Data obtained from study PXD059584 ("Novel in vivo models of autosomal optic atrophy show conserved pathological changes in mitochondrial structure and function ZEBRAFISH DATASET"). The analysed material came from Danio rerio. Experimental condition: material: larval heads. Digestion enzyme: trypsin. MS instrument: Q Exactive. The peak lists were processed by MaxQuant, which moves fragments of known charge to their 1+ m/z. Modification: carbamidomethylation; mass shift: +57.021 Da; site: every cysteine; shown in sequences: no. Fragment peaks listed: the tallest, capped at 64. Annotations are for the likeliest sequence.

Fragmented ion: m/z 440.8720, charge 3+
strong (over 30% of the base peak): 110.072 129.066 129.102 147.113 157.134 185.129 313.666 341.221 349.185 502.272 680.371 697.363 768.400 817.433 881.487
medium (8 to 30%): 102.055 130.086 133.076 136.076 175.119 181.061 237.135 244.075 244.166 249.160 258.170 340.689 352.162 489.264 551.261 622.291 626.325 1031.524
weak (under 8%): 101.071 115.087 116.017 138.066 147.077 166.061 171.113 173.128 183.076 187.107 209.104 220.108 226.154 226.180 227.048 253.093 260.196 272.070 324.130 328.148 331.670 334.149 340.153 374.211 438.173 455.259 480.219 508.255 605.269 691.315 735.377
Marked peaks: 147.113: y1+ +K; 244.166: y2+ +P; 341.221: y3+ +P; 171.113: y3++; 455.259: y4+ +N; 680.371: y6+ +PQ; 340.689: y6++; 817.433: y7+ +H; 1031.524: y9+ +DV; 129.102: y1-H2O+; 130.086: y1-NH3+; 226.154: y2-H2O+; 272.070: b2-H2O+; 102.055: a1+; 352.162: internal DVH; 101.071: Imm-Q; 110.072: Imm-H
Sequence: ECDVHPQNPPK (confidence 95%)
PTMs: only the fixed ones | Formula: C55H85N17O19S | Monoisotopic mass: 1319.5928 Da | Matched intensity: 33% | Bond coverage: 7 of 10 | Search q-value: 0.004 | Order taken from the database: E1-C2, D3-V4, P6-Q7